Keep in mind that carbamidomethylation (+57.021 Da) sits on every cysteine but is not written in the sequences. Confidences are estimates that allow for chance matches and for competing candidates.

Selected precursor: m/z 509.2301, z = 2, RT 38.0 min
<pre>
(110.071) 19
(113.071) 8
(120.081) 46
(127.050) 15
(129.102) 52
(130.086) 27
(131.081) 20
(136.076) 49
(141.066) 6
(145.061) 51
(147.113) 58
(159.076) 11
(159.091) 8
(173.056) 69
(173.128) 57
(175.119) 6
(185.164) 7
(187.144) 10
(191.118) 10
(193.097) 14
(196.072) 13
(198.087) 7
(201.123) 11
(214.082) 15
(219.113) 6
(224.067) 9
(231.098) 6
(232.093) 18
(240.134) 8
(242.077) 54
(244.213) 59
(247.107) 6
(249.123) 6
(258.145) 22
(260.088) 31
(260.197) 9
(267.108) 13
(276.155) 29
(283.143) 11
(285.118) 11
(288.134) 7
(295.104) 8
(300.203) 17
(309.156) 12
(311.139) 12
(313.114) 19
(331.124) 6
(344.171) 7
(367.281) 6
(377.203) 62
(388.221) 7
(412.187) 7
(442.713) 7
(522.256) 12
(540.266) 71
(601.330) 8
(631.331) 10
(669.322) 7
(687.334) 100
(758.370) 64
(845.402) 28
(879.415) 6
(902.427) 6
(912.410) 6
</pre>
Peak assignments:
- immonium F, 120.08
- y1-H2O+, 129.10
- y1-NH3+, 130.09
- internal-SA-CO, 131.08
- immonium Y, 136.08
- internal-SA-H2O, 141.07
- a2+, 145.06
- y1+, 147.11
- internal-SA, 159.08
- b2+, 173.06
- internal-AF-CO, 191.12
- internal-AF, 219.11
- internal-TE, 231.10
- a3+, 232.09
- b3-H2O+, 242.08
- y2-H2O+, 258.15
- b3+, 260.09
- y2+, 276.16
- internal-FY-CO, 283.14
- internal-FY, 311.14
- b4-H2O+, 313.11
- b4+, 331.12
- y5++, 344.17
- y3+, 377.20
- internal-FYT, 412.19
- y8-H2O++, 442.71
- y4-H2O+, 522.26
- y4+, 540.27
- y5-H2O+, 669.32
- y5+, 687.33
- y6+, 758.37
- y7+, 845.40
- y8+, 902.43
ID: DGSAFYTEK
Probability correct: 0.99
Modified residues: none; Chemical formula: C45H64N10O17; Calculated mass: 1016.4451 Da; Source protein: NAD(+) diphosphatase (EHI_050760, C4LTU6); Position in protein: 45-53; Measured neutral mass: 1016.446 Da

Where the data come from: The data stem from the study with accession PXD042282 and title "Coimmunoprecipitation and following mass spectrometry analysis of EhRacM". Source species: Entamoeba histolytica HM-1:IMSS. Experimental condition: strain: HM-1:IMSS; material: trophozoites; genotype: empty vector (pEhEx-HA mock); treatment: DSP crosslinking; medium: BIS medium; extract: anti-HA co-immunoprecipitation eluate. Digested with trypsin. Data were collected on Orbitrap Fusion Lumos.